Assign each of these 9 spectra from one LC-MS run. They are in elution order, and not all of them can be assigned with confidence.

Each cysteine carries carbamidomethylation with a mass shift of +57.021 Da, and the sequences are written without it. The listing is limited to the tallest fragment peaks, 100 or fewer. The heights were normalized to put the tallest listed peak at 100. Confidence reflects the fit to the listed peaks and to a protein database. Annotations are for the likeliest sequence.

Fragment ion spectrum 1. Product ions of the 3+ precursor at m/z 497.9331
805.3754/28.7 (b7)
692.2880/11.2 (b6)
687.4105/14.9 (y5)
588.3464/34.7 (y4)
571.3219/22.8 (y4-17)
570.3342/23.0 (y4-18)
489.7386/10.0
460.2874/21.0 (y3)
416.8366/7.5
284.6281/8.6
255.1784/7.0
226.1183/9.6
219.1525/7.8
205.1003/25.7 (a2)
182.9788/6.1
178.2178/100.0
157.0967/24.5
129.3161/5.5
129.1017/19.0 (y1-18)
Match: TMDKSELVQK[+114.0429]AK
Probability correct: 0.90
Theoretical neutral mass: 1490.7763 Da; Species: Homo sapiens

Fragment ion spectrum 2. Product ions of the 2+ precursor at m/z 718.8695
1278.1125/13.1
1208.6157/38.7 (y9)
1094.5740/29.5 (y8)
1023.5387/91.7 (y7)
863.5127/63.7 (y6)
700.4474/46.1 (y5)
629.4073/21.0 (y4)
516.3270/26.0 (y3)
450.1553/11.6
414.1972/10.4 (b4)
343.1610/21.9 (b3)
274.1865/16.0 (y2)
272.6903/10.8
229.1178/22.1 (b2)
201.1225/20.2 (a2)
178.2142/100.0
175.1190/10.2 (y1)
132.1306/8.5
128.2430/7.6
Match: VENACYALK[+114.0429]VR
Probability correct: 0.99
Theoretical neutral mass: 1435.7242 Da; Species: Homo sapiens

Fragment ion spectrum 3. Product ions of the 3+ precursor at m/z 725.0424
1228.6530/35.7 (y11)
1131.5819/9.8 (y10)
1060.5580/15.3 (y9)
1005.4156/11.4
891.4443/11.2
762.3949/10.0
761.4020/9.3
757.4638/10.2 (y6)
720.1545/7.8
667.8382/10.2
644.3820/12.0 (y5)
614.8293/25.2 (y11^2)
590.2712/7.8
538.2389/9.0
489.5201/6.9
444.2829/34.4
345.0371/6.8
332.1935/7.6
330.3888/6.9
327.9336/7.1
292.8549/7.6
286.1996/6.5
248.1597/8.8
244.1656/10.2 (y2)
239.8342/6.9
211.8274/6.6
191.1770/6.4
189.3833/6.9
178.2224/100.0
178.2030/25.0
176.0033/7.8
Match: QNQTTAISTPASSEISK[+114.0429]APK
Probability correct: 0.90
Theoretical neutral mass: 2172.1022 Da; Species: Homo sapiens

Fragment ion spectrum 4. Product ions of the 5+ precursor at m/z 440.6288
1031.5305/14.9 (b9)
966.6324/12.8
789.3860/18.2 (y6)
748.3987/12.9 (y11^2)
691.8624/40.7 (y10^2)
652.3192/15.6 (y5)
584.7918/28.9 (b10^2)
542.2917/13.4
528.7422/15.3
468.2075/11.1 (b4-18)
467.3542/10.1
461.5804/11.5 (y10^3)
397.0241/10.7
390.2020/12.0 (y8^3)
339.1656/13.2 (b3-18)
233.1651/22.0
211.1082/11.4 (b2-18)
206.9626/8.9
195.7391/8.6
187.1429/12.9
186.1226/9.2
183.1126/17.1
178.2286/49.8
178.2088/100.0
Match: EVQEAFLTLHK[+114.0429]HGCLFR
Probability correct: 0.90
Theoretical neutral mass: 2198.1055 Da; Species: Homo sapiens

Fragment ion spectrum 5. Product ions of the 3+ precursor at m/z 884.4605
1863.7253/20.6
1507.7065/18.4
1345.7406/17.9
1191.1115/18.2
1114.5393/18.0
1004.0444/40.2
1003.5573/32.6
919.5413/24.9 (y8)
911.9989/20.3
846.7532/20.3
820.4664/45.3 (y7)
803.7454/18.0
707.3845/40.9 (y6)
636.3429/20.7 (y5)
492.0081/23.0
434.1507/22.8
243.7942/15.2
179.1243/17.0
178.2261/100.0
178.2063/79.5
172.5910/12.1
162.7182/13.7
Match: RILELSGSSSEDSEK[+114.0429]VIAGLYQR
Probability correct: 0.60

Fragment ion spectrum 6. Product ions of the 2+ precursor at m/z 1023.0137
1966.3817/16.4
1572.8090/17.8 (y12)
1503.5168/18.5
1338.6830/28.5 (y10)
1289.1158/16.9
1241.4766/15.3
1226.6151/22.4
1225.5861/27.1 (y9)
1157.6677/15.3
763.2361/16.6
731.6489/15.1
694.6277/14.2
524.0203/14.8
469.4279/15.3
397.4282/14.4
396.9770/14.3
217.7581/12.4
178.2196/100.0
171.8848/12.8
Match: VMLESFIDTQK[+114.0429]FSVMR
Probability correct: 0.60

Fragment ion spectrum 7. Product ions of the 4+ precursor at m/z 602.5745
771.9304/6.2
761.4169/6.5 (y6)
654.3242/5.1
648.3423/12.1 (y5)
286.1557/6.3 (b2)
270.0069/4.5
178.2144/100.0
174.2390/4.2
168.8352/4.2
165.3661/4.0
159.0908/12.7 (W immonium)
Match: WVMLK[+114.0429]NVHLAPGWLMQLEK
Probability correct: 0.60

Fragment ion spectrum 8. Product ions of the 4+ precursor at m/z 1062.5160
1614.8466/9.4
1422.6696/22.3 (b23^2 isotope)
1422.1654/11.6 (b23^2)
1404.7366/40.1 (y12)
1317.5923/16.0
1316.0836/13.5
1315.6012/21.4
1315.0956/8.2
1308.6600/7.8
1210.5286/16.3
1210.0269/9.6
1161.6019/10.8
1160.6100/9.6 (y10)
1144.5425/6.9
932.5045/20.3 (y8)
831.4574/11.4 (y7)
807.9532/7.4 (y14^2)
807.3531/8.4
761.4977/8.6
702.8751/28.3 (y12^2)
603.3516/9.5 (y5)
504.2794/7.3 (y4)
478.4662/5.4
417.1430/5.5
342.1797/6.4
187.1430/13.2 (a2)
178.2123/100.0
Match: TLPADQK[+114.0429]PECRPYWEKDDASMPLPFDLTDIVSELR
Probability correct: 0.35
Competing matches: TLPADQKPECRPYWEK[+114.0429]DDASMPLPFDLTDIVSELR (confidence 0.25)
Same sequence; the site is what is uncertain.

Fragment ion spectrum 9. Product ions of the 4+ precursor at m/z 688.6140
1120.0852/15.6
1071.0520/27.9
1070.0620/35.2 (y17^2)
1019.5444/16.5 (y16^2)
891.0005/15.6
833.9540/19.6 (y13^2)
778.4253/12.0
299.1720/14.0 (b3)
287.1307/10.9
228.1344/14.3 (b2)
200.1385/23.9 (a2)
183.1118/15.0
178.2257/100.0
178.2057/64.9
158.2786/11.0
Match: NLANTVTEEILEK[+114.0429]AFSQFGKLER
Probability correct: 0.30
Competing matches: NLANTVTEEILEKAFSQFGK[+114.0429]LER (confidence 0.25)
Same sequence; the site is what is uncertain.

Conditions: Organism(s): Homo sapiens. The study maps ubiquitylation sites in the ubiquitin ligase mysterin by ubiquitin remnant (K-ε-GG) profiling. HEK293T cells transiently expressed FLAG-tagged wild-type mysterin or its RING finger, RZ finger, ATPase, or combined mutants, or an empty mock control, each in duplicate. For digestion, trypsin was used. The measurements used Orbitrap Fusion Lumos as the mass spectrometer and HCD for fragmentation.